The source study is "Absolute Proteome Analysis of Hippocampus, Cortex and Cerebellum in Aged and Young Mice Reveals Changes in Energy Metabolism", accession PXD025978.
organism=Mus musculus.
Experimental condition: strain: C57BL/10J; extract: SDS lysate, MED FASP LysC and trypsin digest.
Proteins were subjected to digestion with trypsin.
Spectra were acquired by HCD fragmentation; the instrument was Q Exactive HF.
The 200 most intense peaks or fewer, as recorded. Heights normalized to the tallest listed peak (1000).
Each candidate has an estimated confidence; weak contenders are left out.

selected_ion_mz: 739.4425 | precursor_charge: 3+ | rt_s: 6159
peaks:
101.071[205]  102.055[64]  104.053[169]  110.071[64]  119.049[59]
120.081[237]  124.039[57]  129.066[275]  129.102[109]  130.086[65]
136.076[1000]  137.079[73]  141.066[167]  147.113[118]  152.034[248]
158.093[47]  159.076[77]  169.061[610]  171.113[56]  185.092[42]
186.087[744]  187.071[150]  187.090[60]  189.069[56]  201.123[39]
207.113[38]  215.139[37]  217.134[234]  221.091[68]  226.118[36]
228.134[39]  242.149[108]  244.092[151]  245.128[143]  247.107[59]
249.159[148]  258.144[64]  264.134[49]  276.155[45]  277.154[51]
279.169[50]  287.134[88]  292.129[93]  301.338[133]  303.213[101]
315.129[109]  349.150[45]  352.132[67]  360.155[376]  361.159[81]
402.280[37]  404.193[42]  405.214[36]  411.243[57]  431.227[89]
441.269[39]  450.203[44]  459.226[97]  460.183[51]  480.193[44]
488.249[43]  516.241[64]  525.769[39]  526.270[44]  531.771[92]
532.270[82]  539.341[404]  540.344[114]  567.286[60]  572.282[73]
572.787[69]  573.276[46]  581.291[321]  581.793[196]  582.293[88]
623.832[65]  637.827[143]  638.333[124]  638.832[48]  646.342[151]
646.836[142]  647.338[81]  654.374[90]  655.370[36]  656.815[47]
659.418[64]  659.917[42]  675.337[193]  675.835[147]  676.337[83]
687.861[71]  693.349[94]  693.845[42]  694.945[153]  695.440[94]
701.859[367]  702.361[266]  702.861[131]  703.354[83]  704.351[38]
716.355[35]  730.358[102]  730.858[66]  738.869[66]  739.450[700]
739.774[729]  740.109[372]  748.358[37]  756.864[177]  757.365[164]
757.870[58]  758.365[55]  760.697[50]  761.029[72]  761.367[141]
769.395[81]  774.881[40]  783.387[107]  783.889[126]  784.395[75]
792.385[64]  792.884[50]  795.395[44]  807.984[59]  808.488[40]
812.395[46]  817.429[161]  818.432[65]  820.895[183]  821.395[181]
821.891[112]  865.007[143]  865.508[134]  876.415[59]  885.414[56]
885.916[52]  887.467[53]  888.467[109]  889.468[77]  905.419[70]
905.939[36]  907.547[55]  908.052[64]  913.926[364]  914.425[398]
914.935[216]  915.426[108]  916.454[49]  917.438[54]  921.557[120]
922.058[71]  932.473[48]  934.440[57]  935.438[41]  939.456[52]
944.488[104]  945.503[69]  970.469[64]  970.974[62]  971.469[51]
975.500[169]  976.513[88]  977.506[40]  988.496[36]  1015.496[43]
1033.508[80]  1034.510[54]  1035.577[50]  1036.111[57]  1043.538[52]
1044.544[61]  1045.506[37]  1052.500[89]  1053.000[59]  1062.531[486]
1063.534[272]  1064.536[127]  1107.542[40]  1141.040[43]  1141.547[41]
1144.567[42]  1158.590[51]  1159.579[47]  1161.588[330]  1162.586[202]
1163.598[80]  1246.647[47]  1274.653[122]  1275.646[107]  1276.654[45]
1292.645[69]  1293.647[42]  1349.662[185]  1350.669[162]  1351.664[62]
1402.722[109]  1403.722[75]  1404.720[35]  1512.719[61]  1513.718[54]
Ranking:
  RELRNLVPLLLAPENLVEK | 0.90
Chemical formula: C100H174N28O28 | Theoretical neutral mass: 2215.3052 Da | Bonds covered: 8 of 18 | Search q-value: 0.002 | Source protein: Atlastin-2 (Atl2, Q6PA06) | Location: 322-340 | Precursor neutral mass: 2215.306 Da | Order not shown by the fragments: R1-V7, P8-L11, P13-E14
Annotation:
y(1): 147.113
y(2): 276.155
b(7)++: 441.269
b(11)++: 659.418
b(12)++: 694.945
b(14)++: 807.984
b(15)++: 865.007
b(16)++: 921.557
y(1)-H2O: 129.102
y(1)-NH3: 130.086
y(2)-H2O: 258.144
E immonium: 102.055
b(11)++ 13C: 659.917
b(14)++ 13C: 808.488
b(15)++ 13C: 865.508
b(16)++ 13C: 922.058
Another precursor seems to contribute: GQPFDVGPRYTQLQYIGEGAYGMVSSAYDHVRK (5+, m/z 738.76): b(2) 186.087, y(2) 303.213, y(3) 402.280, y(4) 539.341, y(6) 817.429, y(7) 888.467, y(8) 975.500, y(9) 1062.531, y(11) 1292.645, y(12) 1349.662, y(13) 1512.719